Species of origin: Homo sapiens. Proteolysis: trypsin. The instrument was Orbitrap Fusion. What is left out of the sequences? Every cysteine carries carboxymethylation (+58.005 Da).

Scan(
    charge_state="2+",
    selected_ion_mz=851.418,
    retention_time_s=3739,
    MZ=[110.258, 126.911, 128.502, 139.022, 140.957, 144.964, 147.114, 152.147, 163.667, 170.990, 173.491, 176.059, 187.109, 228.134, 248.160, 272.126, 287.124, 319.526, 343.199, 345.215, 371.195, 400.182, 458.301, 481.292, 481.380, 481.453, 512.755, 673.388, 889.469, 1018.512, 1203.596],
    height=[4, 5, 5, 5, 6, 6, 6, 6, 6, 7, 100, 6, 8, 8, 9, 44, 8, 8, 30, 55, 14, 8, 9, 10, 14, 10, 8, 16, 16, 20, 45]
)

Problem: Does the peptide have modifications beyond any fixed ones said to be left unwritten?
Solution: No, nothing to report.

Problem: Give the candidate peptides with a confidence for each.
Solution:
1) VGDVQGQESESQLPTK, 99%

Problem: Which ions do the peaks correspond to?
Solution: y1 = 147.114; internal-VQ = 228.134; y2 = 248.160; b3 = 272.126; a4 = 343.199; y3 = 345.215; b4 = 371.195; internal-GDVQ = 400.182; y4 = 458.301; y6 = 673.388; y8 = 889.469; y9 = 1018.512; y11 = 1203.596

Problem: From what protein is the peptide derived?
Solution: Deubiquitinating protein VCPIP1 (VCPIP1, Q96JH7), residues 676 to 691.

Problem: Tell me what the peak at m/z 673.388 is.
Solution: The peak at m/z 673.388 is assigned to y6, which represents the last 6 residues (SQLPTK), charge 1+.

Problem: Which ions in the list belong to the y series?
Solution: y1, y2, y3, y4, y6, y8, y9 and y11.